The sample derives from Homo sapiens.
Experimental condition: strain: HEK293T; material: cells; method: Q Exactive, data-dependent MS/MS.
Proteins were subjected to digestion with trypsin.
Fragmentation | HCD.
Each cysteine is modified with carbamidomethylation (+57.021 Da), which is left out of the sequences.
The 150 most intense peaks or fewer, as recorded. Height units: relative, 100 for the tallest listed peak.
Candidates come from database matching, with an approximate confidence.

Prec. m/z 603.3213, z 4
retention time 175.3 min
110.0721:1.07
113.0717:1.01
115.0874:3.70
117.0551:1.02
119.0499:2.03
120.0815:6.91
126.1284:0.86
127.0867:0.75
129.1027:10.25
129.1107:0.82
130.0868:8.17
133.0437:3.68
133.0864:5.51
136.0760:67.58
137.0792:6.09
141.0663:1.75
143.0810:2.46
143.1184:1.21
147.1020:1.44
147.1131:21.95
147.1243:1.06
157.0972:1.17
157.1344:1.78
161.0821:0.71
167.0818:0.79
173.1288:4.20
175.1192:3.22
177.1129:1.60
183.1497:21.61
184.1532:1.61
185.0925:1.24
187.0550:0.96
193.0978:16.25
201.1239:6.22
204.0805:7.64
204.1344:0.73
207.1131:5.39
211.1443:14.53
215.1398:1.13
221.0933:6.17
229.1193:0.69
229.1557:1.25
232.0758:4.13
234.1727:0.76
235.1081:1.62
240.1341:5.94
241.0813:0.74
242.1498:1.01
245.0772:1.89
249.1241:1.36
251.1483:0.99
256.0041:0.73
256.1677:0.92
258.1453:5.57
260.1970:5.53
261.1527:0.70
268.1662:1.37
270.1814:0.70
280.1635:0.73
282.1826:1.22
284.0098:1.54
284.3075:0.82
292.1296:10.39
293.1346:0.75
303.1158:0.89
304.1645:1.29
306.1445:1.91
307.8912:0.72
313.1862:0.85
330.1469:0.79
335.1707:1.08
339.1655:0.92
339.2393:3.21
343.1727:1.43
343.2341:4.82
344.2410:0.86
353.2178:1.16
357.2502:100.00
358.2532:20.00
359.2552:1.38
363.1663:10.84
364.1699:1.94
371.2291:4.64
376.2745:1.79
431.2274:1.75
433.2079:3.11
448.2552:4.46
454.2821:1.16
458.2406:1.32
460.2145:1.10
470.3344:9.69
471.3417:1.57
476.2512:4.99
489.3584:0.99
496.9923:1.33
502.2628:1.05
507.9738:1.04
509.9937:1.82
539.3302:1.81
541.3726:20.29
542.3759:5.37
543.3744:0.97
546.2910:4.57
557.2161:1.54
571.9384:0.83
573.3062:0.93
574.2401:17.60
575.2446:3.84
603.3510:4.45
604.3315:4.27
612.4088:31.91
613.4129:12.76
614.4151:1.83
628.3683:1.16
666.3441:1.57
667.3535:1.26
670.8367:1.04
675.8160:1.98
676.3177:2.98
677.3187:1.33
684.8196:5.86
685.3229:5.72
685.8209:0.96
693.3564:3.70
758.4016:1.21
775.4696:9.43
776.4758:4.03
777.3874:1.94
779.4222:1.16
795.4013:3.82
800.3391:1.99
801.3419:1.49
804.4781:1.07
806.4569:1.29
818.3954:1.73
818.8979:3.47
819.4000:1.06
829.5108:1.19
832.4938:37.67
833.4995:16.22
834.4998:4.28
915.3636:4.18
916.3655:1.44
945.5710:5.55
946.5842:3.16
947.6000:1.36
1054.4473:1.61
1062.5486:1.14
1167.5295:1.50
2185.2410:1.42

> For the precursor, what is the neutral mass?
The calculation (m/z − 1.00728) × 4 returns 2409.256 Da.

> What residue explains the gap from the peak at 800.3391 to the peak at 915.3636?
Gap 115.0245: aspartate (D), residue mass 115.0269.

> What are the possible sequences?
CAARDPEDRIPSPLGYAAIPIK (prob. 0.99)

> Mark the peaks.
115.0874 -> internal-AA-CO; 129.1027 -> y1-H2O; 130.0868 -> y1-NH3; 133.0437 -> a1; 136.0760 -> imm(Y); 137.0792 -> imm(Y) M+1; 143.0810 -> internal-AA; 147.1131 -> y1; 157.0972 -> internal-PS-CO; 167.0818 -> internal-PS-H2O; 183.1497 -> internal-IP-CO; 184.1532 -> internal-IP-CO M+1; 185.0925 -> internal-PS; 193.0978 -> internal-GY-CO; 204.0805 -> a2; 207.1131 -> internal-YA-CO; 211.1443 -> internal-IP; 221.0933 -> internal-GY; 232.0758 -> b2; 235.1081 -> internal-YA; 245.0772 -> internal-ED; 256.1677 -> internal-AAI; 260.1970 -> y2; 268.1662 -> internal-PLG; 282.1826 -> internal-AIP; 292.1296 -> internal-GYA; 293.1346 -> internal-GYA M+1; 303.1158 -> b3; 306.1445 -> internal-YAA; 339.2393 -> y3-H2O; 343.1727 -> internal-ARD; 353.2178 -> internal-AAIP; 357.2502 -> y3; 358.2532 -> y3 M+1; 359.2552 -> y3 M+2; 363.1663 -> internal-GYAA; 364.1699 -> internal-GYAA M+1; 431.2274 -> internal-PLGY; 470.3344 -> y4; 471.3417 -> y4 M+1; 502.2628 -> internal-PLGYA; 541.3726 -> y5; 542.3759 -> y5 M+1; 543.3744 -> y5 M+2; 557.2161 -> b5-NH3; 573.3062 -> internal-PLGYAA; 574.2401 -> b5; 575.2446 -> b5 M+1; 612.4088 -> y6; 613.4129 -> y6 M+1; 614.4151 -> y6 M+2; 675.8160 -> b12-H2O²⁺; 676.3177 -> b12-H2O²⁺ M+1; 684.8196 -> b12²⁺; 685.3229 -> b12²⁺ M+1; 685.8209 -> b12²⁺ M+2; 775.4696 -> y7; 776.4758 -> y7 M+1; 800.3391 -> b7; 801.3419 -> b7 M+1; 818.3954 -> b15²⁺; 832.4938 -> y8; 833.4995 -> y8 M+1; 834.4998 -> y8 M+2; 915.3636 -> b8; 916.3655 -> b8 M+1; 945.5710 -> y9; 1054.4473 -> b9-NH3; 1167.5295 -> b10-NH3

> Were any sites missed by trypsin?
The sequence shows 2: after R4 and R9.

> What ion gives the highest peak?
m/z 357.2502: y3, the last 3 residues (PIK), charge 1+.

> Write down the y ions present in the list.
y1, y2, y3, y4, y5, y6, y7, y8 and y9.